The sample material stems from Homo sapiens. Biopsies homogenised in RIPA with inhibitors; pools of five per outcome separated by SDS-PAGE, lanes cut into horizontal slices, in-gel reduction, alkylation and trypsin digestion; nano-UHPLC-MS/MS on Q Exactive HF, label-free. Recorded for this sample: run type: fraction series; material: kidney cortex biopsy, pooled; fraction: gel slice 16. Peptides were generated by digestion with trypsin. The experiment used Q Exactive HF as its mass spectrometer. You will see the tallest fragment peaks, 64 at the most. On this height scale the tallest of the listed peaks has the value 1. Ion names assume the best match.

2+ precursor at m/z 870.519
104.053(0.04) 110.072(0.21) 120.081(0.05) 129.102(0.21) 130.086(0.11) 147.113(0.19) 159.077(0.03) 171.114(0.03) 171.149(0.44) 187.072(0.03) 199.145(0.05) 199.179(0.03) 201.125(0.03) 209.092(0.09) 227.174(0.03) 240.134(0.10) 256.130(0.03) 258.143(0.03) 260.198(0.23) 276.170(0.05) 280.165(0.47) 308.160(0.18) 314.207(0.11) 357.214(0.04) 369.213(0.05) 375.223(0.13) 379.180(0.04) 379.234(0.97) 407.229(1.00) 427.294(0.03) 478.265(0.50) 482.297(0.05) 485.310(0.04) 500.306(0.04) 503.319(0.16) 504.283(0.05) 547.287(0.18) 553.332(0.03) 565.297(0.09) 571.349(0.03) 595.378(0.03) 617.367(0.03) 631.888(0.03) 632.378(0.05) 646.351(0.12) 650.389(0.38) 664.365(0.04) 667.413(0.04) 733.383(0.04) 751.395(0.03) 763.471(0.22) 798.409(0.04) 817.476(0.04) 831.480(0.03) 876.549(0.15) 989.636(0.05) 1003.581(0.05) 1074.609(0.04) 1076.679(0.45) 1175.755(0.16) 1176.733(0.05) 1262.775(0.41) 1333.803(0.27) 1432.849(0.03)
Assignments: 147.113 y1 +K; 260.198 y2 +L; 375.223 y3 +D; 503.319 y4 +K; 650.389 y5 +F; 763.471 y6 +I; 876.549 y7 +L; 989.636 y8 +L; 1076.679 y9 +S; 1262.775 y11 +SV; 631.888 y11 2+; 1333.803 y12 +A; 667.413 y12 2+; 209.092 b2 +(pyro)-QP; 308.160 b3 +V; 407.229 b4 +V; 478.265 b5 +A; 565.297 b6 +S; 664.365 b7 +V; 751.395 b8 +S; 129.102 y1-H2O; 130.086 y1-NH3; 357.214 y3-H2O; 485.310 y4-H2O; 632.378 y5-H2O; 547.287 b6-H2O; 646.351 b7-H2O; 733.383 b8-H2O; 280.165 a3; 379.234 a4; 159.077 int AS; 171.114 int VA; 171.149 int VV-CO; 199.145 int VV; 199.179 int LL-CO; 201.125 int SL; 227.174 int LL; 240.134 int VAS-H2O; 258.143 int VAS; 276.170 int FK; 314.207 int SLL; 427.294 int SLLI; 504.283 int IFKD; 553.332 int PVVASV; 120.081 imm F
Best match: (pyro)-QPVVASVSLLIFKDLK (99%)
Elemental formula: C83H138N18O22
Bond coverage: 14 of 15
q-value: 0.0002
Protein match: Enoyl-[acyl-carrier-protein] reductase, mitochondrial (MECR, Q9BV79)
Location: 291-306
Taxon: Homo sapiens
Observed mass: 1739.023 Da
Order not shown by the fragments: Q1-P2